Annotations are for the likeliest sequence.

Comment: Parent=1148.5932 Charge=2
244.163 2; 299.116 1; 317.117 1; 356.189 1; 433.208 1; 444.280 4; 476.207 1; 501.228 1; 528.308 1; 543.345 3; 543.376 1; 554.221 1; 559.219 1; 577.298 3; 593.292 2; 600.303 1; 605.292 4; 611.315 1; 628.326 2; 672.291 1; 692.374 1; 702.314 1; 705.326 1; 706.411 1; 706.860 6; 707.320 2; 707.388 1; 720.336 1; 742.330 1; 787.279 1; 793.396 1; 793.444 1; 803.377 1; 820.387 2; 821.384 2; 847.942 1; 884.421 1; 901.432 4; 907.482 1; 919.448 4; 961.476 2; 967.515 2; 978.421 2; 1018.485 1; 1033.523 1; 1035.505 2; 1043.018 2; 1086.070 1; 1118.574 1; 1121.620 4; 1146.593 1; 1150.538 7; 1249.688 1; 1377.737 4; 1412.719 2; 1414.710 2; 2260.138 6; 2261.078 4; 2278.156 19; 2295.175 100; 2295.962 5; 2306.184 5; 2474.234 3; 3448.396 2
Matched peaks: y2+ +PK (244.163) | y4+ +SL (444.280) | y5+ +V (543.345) | y6+ +Y (706.411) | y7+ +S (793.444) | y8+ +N (907.482) | y10+ +TL (1121.620) | y11+ +Q (1249.688) | y12+ +Q (1377.737) | b5+ (605.292) | b7+ +NT (820.387) | b8+ +V (919.448) | b6-NH3+ (702.314) | b8-H2O+ (901.432) | a5+ (577.298)
Leading candidate: EFSQLNTVQQTLNSYVSLPK
How sure: 99%
Lower-ranked matches: -
Calculated mass: 2295.1747 Da
Share of listed intensity explained: 16%
Bonds covered: 11 of 19
From protein: Collagen alpha-3(VI) chain isoform X1 (LOC106581666, A0A1S3NVS2)
Residues: 806-825
Measured neutral mass: 2295.172 Da

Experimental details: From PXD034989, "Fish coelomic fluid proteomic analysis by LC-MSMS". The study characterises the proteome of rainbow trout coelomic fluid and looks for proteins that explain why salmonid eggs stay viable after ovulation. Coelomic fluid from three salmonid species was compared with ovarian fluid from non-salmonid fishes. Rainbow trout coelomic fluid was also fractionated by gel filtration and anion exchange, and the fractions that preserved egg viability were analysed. Enzyme used for proteolysis: trypsin. The spectra were recorded on timsTOF Pro.